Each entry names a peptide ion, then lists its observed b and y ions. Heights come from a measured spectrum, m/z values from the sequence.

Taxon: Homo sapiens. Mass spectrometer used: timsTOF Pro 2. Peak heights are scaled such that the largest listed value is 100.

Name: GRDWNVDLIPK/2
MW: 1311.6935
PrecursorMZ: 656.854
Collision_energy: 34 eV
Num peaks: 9
244.166 70 y2
470.334 12 y4
515.236 46 b4
629.279 14 b5
728.347 41 b6
843.374 100 b7
956.458 87 b8
1069.542 76 b9
1099.578 49 y9

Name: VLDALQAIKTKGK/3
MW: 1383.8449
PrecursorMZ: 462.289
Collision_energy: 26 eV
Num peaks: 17
328.187 9 b3
332.229 14 y3
433.277 11 y4
437.279 18 y8++
493.821 28 y9++
529.340 24 y10++
561.372 20 y5
586.854 100 y11++
640.366 8 b6
643.396 81 y12++
674.456 11 y6
711.404 10 b7
745.493 49 y7
873.552 39 y8
986.636 9 y9
1057.673 8 y10
1172.700 2 y11

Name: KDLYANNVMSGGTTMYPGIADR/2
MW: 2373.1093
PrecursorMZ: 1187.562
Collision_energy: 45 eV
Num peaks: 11
361.183 84 y3
591.314 100 b5
628.341 13 y6
705.357 77 b6
918.468 57 b8
1023.493 30 y9
1049.508 69 b9
1136.541 55 b10
1193.562 57 b11
1238.583 51 y12
1583.719 58 b15